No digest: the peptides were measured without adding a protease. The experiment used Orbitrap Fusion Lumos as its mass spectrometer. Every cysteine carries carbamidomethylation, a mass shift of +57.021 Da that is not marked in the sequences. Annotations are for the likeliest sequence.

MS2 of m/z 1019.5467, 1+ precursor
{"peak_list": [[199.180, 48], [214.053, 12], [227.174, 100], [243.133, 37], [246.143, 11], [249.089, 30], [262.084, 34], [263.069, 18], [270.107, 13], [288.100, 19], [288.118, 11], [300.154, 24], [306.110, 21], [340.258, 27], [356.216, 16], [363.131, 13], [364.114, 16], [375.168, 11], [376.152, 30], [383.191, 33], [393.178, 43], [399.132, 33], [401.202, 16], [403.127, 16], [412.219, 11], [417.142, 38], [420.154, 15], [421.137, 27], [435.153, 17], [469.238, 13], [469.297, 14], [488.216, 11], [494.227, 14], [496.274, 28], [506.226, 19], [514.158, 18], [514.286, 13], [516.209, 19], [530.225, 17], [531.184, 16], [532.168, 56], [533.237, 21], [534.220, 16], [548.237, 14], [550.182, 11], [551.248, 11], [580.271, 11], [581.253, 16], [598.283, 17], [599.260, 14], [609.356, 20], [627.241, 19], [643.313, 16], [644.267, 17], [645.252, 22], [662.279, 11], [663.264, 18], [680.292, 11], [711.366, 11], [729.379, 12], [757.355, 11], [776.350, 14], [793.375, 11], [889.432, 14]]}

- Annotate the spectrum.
  b2 227.174
a2 199.180
y3 393.178
b3 340.258
internal-LEG 300.154
internal-GTM[+15.9949] 306.110
y5-18 533.237
b6-18 609.356
internal-GTM[+15.9949]-18 288.100
y6-17 663.264
internal-EGTM[+15.9949] 435.153
y5-17 534.220
internal-LEGT 401.202
internal-LLE 356.216
internal-GTM[+15.9949]N 420.154
y8-17 889.432
y7-17 776.350
b4 469.297
y4 494.227
internal-EGT-18 270.107
internal-TM[+15.9949]N 363.131
y7-64 729.379
y2 246.143
y7 793.375
y6-18 662.279
internal-EGT 288.118
y6 680.292
y5 551.248
y3-18 375.168

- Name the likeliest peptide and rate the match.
  1. ILLEGTM[+15.9949]NL	very high, 99%

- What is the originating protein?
  Mediator of RNA polymerase II transcription subunit 24 (MED24, O75448, Homo sapiens), residues 248 to 256.

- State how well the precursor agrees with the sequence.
  m/z calculated: 1019.5442. Resulting error: +2.5 ppm.

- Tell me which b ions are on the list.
  b2, b3 and b4.

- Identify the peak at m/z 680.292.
  m/z 680.292 is due to y6, that is, the last 6 residues (EGTMNL), charge 1+.